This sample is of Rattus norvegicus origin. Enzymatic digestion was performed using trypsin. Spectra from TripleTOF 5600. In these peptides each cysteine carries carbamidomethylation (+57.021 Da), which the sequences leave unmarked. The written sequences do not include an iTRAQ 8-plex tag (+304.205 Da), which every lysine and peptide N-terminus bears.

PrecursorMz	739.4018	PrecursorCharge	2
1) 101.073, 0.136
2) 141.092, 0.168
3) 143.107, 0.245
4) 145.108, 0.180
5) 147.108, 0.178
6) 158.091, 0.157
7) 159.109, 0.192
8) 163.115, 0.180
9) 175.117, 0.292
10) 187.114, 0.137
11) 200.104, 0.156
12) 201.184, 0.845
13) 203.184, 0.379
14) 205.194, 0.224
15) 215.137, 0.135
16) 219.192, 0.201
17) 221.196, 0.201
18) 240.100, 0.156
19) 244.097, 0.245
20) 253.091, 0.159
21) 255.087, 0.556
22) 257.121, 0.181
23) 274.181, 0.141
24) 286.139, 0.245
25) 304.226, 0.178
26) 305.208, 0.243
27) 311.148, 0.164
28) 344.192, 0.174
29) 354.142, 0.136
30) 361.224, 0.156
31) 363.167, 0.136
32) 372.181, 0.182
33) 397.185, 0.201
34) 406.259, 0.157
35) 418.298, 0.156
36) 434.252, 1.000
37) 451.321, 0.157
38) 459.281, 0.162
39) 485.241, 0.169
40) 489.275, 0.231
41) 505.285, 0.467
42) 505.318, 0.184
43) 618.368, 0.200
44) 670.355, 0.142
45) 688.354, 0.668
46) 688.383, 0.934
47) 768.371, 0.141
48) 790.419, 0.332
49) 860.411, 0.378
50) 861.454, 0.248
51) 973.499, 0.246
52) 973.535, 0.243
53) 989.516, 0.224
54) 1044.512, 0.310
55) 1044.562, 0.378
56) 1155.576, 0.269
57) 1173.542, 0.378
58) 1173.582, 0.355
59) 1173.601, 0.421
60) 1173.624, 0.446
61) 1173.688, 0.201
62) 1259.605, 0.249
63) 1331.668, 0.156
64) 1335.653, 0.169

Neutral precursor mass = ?
That works out to 1476.789 Da: (m/z − 1.00728) × 2.

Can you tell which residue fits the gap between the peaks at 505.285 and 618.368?
The gap is 113.083, which matches leucine or isoleucine (L/I), residue mass 113.084.

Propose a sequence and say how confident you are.
EALGDAQQSVR, almost certain, 99%

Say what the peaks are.
y1-NH3 = 158.091; y1 = 175.117; y2 = 274.181; internal-LGD = 286.139; whole tag = 305.208; y3-NH3 = 344.192; y3 = 361.224; a1 = 406.259; b1 = 434.252; y4 = 489.275; b2 = 505.285; b3 = 618.368; y6-H2O = 670.355; y6 = 688.383; b5 = 790.419; y8 = 860.411; b6 = 861.454; y9 = 973.499; b7 = 989.516

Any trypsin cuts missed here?
Missed sites: 0.

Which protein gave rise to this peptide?
DnaJ homolog subfamily C member 7 (Dnajc7, A0A0G2K435), residues 165 to 175.